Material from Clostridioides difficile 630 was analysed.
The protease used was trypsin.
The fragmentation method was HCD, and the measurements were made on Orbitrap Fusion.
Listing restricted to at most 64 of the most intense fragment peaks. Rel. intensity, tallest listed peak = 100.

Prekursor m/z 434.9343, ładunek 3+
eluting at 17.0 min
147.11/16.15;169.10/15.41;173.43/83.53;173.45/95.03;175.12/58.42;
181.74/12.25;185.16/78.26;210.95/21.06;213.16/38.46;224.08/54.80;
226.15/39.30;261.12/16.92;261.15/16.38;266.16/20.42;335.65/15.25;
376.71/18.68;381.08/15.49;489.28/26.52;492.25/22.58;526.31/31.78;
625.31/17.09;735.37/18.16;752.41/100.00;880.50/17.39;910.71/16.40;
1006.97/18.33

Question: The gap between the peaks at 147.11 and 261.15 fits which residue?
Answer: The two peaks differ by 114.04; this matches asparagine (N), residue mass 114.04.

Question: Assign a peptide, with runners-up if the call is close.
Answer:
  VLLPKPEHKNK, confident, 99%

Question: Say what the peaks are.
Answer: y1 at 147.11, a2 at 185.16, b2 at 213.16, int. PK at 226.15, y2 at 261.15, int. HK at 266.16, y6^2 at 376.71, y8^2 at 489.28, int. KPEH at 492.25, y4 at 526.31, y6-NH3 at 735.37, y6 at 752.41, y7 at 880.50

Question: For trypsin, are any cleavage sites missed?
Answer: n = 1; after K9.

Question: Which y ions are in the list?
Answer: y1, y2, y4, y6, y7 and y8.

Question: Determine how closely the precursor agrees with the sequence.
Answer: m/z (calc) = 434.9346; error = -0.7 ppm.

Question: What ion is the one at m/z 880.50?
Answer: m/z 880.50, ion y7, the last 7 residues (KPEHKNK), charge 1+.